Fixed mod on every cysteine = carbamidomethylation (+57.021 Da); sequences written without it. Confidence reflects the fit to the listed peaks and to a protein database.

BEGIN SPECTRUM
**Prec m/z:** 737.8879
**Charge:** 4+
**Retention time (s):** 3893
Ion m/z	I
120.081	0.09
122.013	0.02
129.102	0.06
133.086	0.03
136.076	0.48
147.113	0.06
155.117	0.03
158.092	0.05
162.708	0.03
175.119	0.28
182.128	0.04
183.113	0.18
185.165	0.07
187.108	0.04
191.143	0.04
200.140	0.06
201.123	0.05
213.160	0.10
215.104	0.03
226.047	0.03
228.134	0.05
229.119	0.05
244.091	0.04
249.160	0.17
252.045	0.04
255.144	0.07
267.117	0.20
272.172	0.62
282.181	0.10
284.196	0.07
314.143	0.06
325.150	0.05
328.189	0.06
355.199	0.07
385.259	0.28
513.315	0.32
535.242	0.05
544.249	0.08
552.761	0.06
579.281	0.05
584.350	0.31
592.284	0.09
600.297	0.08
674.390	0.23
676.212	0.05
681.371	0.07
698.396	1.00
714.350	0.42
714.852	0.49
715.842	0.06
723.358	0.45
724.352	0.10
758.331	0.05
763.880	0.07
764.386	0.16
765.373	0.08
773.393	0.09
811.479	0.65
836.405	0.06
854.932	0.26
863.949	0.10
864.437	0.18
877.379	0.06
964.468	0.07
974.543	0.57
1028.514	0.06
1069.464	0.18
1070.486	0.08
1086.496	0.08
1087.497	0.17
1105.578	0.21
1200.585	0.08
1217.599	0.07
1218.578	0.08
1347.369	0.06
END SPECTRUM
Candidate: QVDQGRGFESILDVLSVMYINAQLPR (0.99)
Formula: C130H210N36O40S; Theoretical neutral mass: 2947.5226 Da; Matched intensity: 71%; Bonds covered: 13 of 25; Precursor neutral mass: 2947.522 Da; Stretches of unproven order: Q1-V2, D3-S10, L12-D13, V14-V17
Marked peaks: 120.081 (imm F), 136.076 (imm Y), 158.092 (y1-NH3), 175.119 (y1), 183.113 (int(SI-H2O)), 185.165 (int(VL-CO)), 187.108 (int(SV)), 200.140 (a2), 201.123 (int(SI)), 213.160 (int(VL)), 215.104 (int(VD)), 228.134 (b2), 229.119 (int(LD)), 244.091 (int(DQ)), 255.144 (y2-NH3), 272.172 (y2), 325.150 (b3-H2O), 328.189 (int(LDV)), 385.259 (y3), 513.315 (y4), 544.249 (b10-NH3(2+)), 552.761 (b10(2+)), 584.350 (y5), 600.297 (b11-H2O(2+)), 681.371 (y6-NH3), 698.396 (y6), 714.350 (b13-H2O(2+)), 714.852 (b13-H2O(2+) isotope), 723.358 (b13(2+)), 763.880 (b14-H2O(2+)), 811.479 (y7), 863.949 (b16-H2O(2+)), 864.437 (b16-NH3(2+)), 974.543 (y8), 1086.496 (b10-H2O), 1105.578 (y9), 1217.599 (b11)

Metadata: The sample analysed here came from Homo sapiens. The protease used was trypsin. Fragmentation: HCD.